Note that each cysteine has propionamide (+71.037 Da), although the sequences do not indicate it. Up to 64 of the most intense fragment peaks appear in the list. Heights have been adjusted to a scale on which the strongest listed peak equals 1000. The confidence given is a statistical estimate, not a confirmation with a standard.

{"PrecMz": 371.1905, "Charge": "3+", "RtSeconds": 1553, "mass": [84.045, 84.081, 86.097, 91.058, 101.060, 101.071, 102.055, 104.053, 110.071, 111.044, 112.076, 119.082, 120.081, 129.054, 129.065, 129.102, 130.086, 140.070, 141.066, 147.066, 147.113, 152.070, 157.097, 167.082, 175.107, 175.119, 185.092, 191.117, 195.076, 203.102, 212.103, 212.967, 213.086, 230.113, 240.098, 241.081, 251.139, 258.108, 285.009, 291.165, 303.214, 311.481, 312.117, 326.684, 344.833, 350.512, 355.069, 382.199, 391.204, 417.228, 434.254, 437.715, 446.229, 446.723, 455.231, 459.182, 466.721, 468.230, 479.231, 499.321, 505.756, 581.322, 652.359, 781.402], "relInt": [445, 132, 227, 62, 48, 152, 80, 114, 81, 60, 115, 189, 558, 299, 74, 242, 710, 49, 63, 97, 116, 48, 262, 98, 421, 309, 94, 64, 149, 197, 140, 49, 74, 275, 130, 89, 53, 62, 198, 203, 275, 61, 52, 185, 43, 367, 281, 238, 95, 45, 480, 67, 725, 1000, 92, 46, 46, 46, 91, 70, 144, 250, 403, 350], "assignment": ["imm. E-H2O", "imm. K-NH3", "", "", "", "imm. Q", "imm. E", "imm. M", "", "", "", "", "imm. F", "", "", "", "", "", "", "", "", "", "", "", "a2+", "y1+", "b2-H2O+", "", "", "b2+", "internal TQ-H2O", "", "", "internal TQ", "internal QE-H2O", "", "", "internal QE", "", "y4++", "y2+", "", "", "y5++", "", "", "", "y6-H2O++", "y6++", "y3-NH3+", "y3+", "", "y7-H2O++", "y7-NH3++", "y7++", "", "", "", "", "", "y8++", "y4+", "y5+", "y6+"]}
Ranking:
- TTQEAFMKR, very strong, 99%
Modified residues: none
Molecular formula: C47H78N14O15S
Bond coverage: 8 of 8
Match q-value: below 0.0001
Source protein: Fructose-bisphosphate aldolase B (ALDOB, Q3T0S5)
Species: Bos taurus
Order taken from the database: none

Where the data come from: The sample was sourced from Bos taurus. Sample conditions: strain: German Holstein; material: kidney cortex and medulla; medium: total mixed ration, 15% crude protein. The enzyme used for digestion was trypsin. Analysis was carried out on Q Exactive HF.